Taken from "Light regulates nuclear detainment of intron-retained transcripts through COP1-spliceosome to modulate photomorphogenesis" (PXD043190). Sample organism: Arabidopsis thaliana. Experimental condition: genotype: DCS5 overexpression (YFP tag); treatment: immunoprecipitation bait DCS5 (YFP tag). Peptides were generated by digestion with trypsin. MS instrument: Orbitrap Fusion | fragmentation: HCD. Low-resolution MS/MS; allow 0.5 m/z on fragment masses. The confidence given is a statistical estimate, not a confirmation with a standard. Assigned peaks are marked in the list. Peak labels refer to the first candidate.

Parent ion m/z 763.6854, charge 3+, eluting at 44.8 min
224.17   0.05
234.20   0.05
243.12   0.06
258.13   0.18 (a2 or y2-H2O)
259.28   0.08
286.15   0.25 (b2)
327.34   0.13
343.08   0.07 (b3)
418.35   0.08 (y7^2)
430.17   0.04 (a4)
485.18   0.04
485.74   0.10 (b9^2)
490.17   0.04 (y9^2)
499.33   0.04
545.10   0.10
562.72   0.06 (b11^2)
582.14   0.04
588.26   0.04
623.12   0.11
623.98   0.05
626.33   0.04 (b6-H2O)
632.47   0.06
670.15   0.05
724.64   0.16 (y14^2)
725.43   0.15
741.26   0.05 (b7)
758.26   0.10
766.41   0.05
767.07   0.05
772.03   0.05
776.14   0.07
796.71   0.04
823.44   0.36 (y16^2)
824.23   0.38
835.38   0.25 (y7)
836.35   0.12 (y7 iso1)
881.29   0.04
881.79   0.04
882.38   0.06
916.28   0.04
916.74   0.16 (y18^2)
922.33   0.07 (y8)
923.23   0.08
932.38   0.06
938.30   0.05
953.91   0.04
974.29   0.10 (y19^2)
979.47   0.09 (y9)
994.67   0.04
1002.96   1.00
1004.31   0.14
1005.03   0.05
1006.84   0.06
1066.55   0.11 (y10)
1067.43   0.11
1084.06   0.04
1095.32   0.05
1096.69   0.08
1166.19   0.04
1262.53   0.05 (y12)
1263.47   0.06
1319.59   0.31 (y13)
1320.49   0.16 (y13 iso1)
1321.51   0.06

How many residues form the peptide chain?
22 amino acid residues.

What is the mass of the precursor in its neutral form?
Subtract 1.00728 from the m/z and multiply the result by 3: 2288.034 Da.

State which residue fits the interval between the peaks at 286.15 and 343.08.
A difference of 56.93 is observed; it matches glycine (G), residue mass 57.02.

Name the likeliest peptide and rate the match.
VWGDADPTKGPVSGSPDMSETR (99%)

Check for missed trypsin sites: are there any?
The missed-cleavage count is 1, with no cut after K9.

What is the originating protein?
Sialyltransferase-like protein 1 (SIA1, Q8VZJ0), residues 399 to 420.

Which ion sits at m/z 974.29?
m/z 974.29, ion y19^2, the last 19 residues (DADPTKGPVSGSPDMSETR), charge 2+.

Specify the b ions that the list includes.
b2, b3, b7, b9 and b11.